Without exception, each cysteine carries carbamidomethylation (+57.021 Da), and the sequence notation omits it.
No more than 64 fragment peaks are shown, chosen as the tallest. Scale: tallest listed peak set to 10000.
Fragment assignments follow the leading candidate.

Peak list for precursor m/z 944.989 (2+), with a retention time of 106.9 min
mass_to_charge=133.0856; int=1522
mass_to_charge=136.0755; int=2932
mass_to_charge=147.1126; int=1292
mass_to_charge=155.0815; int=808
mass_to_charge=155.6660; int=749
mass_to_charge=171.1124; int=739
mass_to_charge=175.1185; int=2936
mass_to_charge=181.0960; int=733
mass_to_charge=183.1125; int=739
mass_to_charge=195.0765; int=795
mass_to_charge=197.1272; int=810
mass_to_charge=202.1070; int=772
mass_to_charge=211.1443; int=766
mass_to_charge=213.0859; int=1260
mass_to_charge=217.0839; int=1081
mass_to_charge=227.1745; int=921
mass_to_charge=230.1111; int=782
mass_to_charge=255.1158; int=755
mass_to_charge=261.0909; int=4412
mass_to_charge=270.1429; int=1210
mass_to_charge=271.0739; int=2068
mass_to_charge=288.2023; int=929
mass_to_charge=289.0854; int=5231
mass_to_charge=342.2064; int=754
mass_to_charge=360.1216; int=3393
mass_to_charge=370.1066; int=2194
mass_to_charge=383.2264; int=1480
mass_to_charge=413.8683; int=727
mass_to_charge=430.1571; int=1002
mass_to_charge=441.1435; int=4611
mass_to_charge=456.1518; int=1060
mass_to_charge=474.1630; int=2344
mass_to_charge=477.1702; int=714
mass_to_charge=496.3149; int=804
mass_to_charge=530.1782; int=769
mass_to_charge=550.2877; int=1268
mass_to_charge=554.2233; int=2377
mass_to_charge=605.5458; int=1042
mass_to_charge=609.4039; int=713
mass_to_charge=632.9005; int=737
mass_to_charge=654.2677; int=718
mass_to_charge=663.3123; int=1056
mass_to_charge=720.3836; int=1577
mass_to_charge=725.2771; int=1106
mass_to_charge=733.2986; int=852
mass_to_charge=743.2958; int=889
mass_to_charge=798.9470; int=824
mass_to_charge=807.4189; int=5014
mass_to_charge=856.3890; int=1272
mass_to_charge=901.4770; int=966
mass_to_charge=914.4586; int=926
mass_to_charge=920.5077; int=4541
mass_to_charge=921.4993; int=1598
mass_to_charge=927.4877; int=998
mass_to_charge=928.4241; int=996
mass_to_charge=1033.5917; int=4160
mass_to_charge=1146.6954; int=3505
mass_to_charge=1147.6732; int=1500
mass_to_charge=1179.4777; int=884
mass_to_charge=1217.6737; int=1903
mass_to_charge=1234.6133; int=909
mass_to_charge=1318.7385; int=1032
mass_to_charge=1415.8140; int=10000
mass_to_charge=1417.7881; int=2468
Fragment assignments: 171.1124 -> int AV, 175.1185 -> y1, 227.1745 -> int LL, 261.0909 -> a2, 270.1429 -> int PTA, 271.0739 -> b2-H2O, 288.2023 -> y2, 289.0854 -> b2, 360.1216 -> b3, 383.2264 -> int PTAL, 456.1518 -> b4-H2O, 474.1630 -> b4, 496.3149 -> int PTALL, 550.2877 -> y4, 654.2677 -> b6-H2O, 720.3836 -> y6, 743.2958 -> b7, 807.4189 -> y7, 856.3890 -> b8, 920.5077 -> y8, 1033.5917 -> y9, 1146.6954 -> y10, 1318.7385 -> y12, 1415.8140 -> y13
Best candidate: (+26)-DM(ox)ANPTALLLSAVMMLR
Confidence in the match: 0.85
Other contenders: none in contention
Modified residues: an acetaldehyde adduct on the N-terminus and oxidation on M2 | Calculated monoisotopic mass: 1887.9620 Da | Intensity explained: 56% | Bonds covered: 12 of 16 | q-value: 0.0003 | Species: Mus musculus | Residues whose order the peaks leave open: D1-M2, T6-A7, A12-V13

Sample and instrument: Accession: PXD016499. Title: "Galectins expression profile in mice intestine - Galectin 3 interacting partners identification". Sample species: Mus musculus. The sample: strain: C57BL/6; material: jejunum enterocytes. Cleavage enzyme: trypsin. Precursor fragmentation: HCD.